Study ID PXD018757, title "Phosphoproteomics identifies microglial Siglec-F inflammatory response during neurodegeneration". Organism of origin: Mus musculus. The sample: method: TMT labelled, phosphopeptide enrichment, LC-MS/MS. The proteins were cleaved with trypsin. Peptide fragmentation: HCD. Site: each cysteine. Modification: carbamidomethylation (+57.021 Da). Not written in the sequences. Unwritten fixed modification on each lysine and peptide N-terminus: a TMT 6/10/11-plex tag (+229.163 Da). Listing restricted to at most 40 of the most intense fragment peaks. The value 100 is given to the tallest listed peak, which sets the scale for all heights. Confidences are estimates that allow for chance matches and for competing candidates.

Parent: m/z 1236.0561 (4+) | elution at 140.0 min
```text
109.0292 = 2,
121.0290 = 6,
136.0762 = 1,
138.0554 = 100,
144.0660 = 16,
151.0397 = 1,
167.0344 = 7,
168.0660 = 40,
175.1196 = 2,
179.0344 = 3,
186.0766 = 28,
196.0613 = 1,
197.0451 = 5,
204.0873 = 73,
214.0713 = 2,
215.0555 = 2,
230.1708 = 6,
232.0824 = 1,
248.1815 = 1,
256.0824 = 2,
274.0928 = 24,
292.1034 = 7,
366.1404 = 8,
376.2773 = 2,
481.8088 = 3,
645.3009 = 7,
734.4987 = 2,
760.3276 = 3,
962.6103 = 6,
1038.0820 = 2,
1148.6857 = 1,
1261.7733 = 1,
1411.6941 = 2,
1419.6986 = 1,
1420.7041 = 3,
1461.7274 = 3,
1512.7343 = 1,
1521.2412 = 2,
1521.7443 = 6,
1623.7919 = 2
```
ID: FKLDWLGNCSGLNDDSYGYR with an N-glycan of about 2102 Da, composition not settled, taking the precursor as the M+1 isotope peak, 0.90
Neutral mass: 4940.195 Da
Annotated peaks: 136.0762 (immonium Y), 138.0554 (HexNAc fragment), 144.0660 (HexNAc fragment), 168.0660 (HexNAc-2H2O), 175.1196 (y1), 186.0766 (HexNAc-H2O), 204.0873 (HexNAc), 230.1708 (tag ion), 366.1404 (HexHexNAc), 481.8088 (b4²⁺), 645.3009 (y5), 734.4987 (b2), 760.3276 (y6), 962.6103 (b4), 1148.6857 (b5), 1261.7733 (b6), 1419.6986 (Y0²⁺), 1521.2412 (Y1²⁺)